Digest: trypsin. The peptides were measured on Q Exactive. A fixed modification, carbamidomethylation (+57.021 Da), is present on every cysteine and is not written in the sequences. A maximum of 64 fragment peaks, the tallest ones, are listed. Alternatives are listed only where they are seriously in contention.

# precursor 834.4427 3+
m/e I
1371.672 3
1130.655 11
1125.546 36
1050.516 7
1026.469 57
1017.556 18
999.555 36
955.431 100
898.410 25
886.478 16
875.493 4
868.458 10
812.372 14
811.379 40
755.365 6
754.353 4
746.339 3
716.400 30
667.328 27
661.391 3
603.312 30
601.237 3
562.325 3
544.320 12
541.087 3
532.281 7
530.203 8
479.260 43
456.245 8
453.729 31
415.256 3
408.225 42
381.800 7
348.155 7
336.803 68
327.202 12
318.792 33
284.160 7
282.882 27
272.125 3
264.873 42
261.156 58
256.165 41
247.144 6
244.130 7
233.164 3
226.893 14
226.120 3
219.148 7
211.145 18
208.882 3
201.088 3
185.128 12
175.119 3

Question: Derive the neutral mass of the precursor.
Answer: The neutral mass is 2500.306 Da, from (m/z − 1.00728) × 3.

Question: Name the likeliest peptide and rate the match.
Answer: AALAEFISTLIFVVAGSGSGMAFNK 99%

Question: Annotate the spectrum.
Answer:
m/z 955.431: y10
m/z 261.156: y2
m/z 1026.469: y11
m/z 479.260: y4
m/z 408.225: y3
m/z 256.165: b3
m/z 811.379: y8
m/z 999.555: b10-H2O
m/z 1125.546: y12
m/z 603.312: b6
m/z 716.400: b7
m/z 667.328: y6
m/z 898.410: y9
m/z 1017.556: b10
m/z 886.478: b9-H2O
m/z 185.128: int. AL
m/z 327.202: b4
m/z 1130.655: b11
m/z 456.245: b5
m/z 348.155: int. AEF
m/z 219.148: int. FV-CO
m/z 244.130: y2-NH3
m/z 247.144: int. FV
m/z 754.353: y7
m/z 201.088: int. AE
m/z 1371.672: y14
m/z 415.256: int. ISTL

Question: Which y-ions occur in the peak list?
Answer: y2, y3, y4, y6, y7, y8, y9, y10, y11, y12 and y14.

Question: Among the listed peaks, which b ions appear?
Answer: b3, b4, b5, b6, b7, b10 and b11.